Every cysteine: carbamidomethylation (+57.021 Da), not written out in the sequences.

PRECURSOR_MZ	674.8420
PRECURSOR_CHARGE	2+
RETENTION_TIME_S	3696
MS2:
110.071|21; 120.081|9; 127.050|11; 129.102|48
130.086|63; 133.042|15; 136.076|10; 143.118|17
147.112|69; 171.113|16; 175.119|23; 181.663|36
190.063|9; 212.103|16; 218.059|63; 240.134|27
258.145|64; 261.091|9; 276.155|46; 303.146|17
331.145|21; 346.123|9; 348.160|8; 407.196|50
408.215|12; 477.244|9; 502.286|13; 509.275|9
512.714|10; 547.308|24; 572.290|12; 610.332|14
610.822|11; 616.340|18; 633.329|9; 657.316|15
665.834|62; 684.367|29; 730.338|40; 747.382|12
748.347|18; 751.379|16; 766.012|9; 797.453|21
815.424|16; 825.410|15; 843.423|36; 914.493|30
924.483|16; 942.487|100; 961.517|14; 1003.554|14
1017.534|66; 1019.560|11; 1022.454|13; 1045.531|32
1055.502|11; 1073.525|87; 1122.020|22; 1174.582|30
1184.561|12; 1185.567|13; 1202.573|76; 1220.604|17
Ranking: {"ESEIRDIVMEK": 0.99}
Modified residues: none
Molecular formula: C56H97N15O21S
Monoisotopic mass: 1347.6704 Da
Share of listed intensity explained: 58%
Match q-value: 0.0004
Organism: Mycobacterium tuberculosis
Peak identities:
- b8, 942.487
- b9, 1073.525
- b10, 1202.573
- y1, 147.112
- y2-18, 258.145
- y1-17, 130.086
- p-18^2, 665.834
- y3, 407.196
- y1-18, 129.102
- y2, 276.155
- b6, 730.338
- b7, 843.423
- a9, 1045.531
- a8, 914.493
- a10, 1174.582
- a7, 815.424
- b8-18, 924.483
- b7-18, 825.410
- y10^2, 610.332
- y8, 1003.554
- y8^2, 502.286
- b10-17, 1185.567
- b10-18, 1184.561
- b9-18, 1055.502
- b3, 346.123
- internal-ME, 261.091
Apparently also in the isolation window: CGIGYLHTGIEK, charge 2, m/z 674.34; its peaks: b2 218.059, b3 331.145, y5 547.308, y6 684.367, y7 797.453, y9 1017.534

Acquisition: Sample source (organism): Mycobacterium tuberculosis H37Rv. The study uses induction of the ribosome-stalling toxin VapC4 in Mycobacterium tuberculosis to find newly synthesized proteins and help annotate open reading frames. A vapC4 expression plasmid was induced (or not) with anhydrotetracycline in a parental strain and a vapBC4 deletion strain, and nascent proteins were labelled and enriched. Digestion protease: trypsin. The data come from Orbitrap Eclipse.